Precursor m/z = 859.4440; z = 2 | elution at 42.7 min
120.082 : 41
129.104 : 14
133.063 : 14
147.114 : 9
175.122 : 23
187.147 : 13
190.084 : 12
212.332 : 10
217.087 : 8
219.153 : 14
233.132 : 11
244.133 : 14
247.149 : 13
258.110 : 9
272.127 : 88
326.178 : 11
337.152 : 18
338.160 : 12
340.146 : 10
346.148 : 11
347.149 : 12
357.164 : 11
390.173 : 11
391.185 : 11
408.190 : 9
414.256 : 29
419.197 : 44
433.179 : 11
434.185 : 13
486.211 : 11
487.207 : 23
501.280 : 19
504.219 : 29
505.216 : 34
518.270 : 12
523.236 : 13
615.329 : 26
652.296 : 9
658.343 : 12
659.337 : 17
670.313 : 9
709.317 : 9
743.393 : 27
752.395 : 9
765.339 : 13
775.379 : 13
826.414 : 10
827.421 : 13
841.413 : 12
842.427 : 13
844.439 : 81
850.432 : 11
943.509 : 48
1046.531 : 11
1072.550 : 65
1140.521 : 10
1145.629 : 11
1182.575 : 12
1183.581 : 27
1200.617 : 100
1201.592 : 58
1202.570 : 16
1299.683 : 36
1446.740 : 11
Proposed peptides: {"IM(ox)GTSPLQIDRAEDR": "probable"}
PTMs: oxidation on M2
Chemical formula: C70H120N22O26S
Theoretical neutral mass: 1716.8465 Da
Precursor mass error: +15.7 ppm
Explained intensity: 22%
Fragment assignments:
  175.122 y(1)
  419.197 b(4)
  844.439 b(8)
  1072.550 b(10)
  1299.683 b(12)
  826.414 b(8)-H2O
  827.421 b(8)-NH3
  233.132 a(2)
  850.432 precursor-H2O 2+

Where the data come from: The sample under study is from Homo sapiens. The sample: strain: HK-2; material: cells; treatment: sodium oxalate. Digestion of the proteins employed trypsin. The spectra come from Q Exactive, and fragmentation was by HCD.